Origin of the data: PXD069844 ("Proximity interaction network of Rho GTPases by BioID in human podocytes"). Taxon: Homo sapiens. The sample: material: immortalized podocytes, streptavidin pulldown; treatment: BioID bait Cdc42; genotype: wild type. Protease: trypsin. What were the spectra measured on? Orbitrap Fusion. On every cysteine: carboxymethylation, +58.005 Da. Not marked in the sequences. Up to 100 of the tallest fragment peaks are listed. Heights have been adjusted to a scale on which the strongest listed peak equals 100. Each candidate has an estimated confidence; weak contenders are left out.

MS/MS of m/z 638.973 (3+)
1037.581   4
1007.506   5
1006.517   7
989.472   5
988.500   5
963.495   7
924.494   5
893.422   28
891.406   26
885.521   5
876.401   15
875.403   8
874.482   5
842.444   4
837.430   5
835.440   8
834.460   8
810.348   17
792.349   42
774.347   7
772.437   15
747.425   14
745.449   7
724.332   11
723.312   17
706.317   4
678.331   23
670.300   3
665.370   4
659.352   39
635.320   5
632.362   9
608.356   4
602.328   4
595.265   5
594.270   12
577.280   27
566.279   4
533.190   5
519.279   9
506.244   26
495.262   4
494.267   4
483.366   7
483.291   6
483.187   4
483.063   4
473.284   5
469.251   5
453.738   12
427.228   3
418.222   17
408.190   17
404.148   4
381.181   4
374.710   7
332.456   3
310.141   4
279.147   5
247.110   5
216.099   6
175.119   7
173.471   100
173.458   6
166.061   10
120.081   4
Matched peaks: 175.119 = y1, 506.244 = y4, 577.280 = y5, 678.331 = y6, 893.422 = y8, 1006.517 = y9, 166.061 = b1, 279.147 = b2, 408.190 = b3, 594.270 = b4, 723.312 = b5, 810.348 = b6, 875.403 = y8-H2O, 876.401 = y8-NH3, 988.500 = y9-H2O, 989.472 = y9-NH3, 891.406 = b7-H2O, 566.279 = a4
Interpretation: (fo)-HIEWESVLTNTAGCLR
Confidence: probable
Modifications: formylation on the N-terminus | Calculated mass: 1913.8942 Da | Explained intensity: 36% | Cleavages seen: 12 of 15 | Protein's organism: Homo sapiens | Precursor neutral mass: 1913.897 Da | Residues the ladder does not order: T9-N10, G13-L15